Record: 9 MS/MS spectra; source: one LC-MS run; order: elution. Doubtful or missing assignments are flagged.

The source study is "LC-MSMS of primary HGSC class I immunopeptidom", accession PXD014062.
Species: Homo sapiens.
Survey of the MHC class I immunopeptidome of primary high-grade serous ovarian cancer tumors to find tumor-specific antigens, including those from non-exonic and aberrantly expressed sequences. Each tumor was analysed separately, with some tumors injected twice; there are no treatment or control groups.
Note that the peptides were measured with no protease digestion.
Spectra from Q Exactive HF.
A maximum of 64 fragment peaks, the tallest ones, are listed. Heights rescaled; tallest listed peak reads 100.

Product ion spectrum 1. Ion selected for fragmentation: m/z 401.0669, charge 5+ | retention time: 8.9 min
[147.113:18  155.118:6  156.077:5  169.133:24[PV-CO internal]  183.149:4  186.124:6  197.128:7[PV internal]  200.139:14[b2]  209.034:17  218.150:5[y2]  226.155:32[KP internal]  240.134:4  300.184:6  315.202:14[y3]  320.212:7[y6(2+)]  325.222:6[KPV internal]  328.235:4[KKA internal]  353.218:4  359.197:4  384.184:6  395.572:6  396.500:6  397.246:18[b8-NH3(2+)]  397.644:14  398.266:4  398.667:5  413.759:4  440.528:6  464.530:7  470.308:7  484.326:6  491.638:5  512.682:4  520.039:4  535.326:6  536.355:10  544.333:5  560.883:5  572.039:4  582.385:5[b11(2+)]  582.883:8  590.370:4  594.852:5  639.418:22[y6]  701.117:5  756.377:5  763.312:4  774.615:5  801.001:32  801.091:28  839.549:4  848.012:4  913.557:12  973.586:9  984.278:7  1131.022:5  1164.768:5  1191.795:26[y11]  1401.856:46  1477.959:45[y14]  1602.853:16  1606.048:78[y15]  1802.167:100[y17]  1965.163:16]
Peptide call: AKPVKASKPKKAKPVKPKA
Conf.: 0.90
Modifications: none
Mass error: -0.3 ppm
Matched intensity: 50%
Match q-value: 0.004
From protein: Histone H1.0 (H1-0, P07305)

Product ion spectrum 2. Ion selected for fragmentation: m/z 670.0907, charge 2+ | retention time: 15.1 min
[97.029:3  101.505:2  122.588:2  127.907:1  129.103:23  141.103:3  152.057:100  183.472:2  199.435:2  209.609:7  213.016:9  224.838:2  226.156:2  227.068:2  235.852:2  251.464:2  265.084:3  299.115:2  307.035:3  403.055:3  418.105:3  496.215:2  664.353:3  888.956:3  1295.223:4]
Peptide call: unidentified

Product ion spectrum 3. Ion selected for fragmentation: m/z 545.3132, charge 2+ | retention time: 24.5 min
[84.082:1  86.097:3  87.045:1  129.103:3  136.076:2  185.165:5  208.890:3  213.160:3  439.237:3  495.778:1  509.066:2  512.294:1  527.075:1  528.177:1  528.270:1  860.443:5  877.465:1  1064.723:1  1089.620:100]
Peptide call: no reliable match

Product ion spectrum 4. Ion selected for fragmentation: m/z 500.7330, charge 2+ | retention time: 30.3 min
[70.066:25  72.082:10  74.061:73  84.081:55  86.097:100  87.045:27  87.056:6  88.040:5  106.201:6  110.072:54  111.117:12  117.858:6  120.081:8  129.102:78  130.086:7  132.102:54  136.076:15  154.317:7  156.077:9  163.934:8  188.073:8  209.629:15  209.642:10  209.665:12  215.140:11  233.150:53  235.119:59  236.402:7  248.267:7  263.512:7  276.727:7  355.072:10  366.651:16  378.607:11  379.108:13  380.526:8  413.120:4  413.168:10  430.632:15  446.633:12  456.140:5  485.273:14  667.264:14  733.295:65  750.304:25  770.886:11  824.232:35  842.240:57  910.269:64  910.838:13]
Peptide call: unassigned

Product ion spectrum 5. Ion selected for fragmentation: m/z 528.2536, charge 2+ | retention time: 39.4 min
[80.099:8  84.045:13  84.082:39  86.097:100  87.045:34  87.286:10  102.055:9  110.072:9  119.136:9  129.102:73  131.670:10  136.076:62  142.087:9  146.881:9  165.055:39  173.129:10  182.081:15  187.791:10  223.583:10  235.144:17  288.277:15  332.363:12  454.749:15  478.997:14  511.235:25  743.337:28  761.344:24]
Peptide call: no confident match

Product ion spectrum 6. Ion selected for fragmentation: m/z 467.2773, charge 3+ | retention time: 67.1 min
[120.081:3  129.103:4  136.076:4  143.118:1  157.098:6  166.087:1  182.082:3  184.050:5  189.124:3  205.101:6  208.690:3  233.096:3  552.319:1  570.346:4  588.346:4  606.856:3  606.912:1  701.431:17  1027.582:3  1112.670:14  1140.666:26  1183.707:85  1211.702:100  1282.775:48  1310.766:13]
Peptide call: no confident match

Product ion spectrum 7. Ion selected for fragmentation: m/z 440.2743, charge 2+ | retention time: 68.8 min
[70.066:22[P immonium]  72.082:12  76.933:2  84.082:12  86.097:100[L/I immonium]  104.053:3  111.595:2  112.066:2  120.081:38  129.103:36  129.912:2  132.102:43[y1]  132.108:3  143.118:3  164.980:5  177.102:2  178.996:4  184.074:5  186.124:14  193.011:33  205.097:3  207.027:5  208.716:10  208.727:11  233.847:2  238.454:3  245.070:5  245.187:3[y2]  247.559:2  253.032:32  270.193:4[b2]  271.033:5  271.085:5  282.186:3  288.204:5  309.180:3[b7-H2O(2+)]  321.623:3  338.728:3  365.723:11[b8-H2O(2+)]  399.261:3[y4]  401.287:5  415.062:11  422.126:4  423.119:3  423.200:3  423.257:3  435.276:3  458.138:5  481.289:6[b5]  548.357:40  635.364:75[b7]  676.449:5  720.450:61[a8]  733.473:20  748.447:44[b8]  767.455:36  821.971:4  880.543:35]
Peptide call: LRGPGPGLL
Conf.: 0.65

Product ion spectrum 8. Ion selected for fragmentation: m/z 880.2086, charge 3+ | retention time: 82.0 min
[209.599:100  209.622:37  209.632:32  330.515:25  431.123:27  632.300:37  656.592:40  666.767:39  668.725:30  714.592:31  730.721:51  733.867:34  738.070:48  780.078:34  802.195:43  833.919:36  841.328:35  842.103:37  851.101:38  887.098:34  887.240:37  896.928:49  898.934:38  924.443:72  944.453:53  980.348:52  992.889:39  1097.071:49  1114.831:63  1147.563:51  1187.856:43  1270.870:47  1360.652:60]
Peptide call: no confident match

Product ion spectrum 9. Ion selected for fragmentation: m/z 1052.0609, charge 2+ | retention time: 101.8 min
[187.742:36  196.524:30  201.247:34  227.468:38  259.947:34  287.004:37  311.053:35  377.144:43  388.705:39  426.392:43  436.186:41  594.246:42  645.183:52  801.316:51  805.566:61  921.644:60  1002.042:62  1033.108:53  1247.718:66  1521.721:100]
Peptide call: unassigned